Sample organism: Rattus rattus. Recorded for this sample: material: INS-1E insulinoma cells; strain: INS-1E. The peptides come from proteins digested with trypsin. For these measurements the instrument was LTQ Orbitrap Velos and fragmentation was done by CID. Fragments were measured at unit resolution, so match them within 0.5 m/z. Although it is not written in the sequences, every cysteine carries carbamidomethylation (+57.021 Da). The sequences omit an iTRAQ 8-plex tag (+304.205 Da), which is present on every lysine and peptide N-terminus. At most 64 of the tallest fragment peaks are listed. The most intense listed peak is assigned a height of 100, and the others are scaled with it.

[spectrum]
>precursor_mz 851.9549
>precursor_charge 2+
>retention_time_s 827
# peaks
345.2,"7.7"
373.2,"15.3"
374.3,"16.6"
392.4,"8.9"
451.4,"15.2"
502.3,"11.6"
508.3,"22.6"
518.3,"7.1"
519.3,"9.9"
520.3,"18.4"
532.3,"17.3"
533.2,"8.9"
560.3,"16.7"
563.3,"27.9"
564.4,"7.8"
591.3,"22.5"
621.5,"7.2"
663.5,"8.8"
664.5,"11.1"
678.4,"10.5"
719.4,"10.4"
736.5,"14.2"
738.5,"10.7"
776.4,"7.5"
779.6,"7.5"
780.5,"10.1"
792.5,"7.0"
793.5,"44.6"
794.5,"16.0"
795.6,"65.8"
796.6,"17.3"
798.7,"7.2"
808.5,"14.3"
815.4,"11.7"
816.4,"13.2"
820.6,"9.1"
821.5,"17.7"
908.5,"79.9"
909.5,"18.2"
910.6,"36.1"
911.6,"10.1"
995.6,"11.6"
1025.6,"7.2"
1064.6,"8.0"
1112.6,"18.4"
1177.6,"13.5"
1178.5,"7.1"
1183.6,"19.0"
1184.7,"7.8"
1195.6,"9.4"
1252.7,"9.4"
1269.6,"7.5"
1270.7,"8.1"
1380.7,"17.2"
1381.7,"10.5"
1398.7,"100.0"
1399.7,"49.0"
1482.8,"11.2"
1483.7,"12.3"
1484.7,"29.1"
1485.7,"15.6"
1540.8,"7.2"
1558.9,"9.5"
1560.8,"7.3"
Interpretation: SQASDDSSLGK
Match confidence: 99%
Alternative assignments: none in contention
Modifications: only the fixed ones | Error: -2.5 ppm | Explained intensity: 50% | Cleavages seen: 10 of 10 | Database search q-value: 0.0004 | Protein: GATOR1 complex protein DEPDC5 (Depdc5, A0A8I5YBC5) | Location: 518-528 | Order not fixed by the main ion series: none
Peak annotations: y1 at 451.4, y2 at 508.3, y3 at 621.5, y5 at 795.6, y6 at 910.6, y7 at 1025.6, y8 at 1112.6, y9 at 1183.6, b1 at 392.4, b2 at 520.3, b3 at 591.3, b4 at 678.4, b5 at 793.5, b6 at 908.5, b7 at 995.6, b9 at 1195.6, b10 at 1252.7, b2-H2O at 502.3, b5-NH3 at 776.4, b8-H2O at 1064.6, b9-H2O at 1177.6, a3 at 563.3, b5 isotope at 794.5, y5 isotope at 796.6, b6 isotope at 909.5, y6 isotope at 911.6, y9 isotope at 1184.7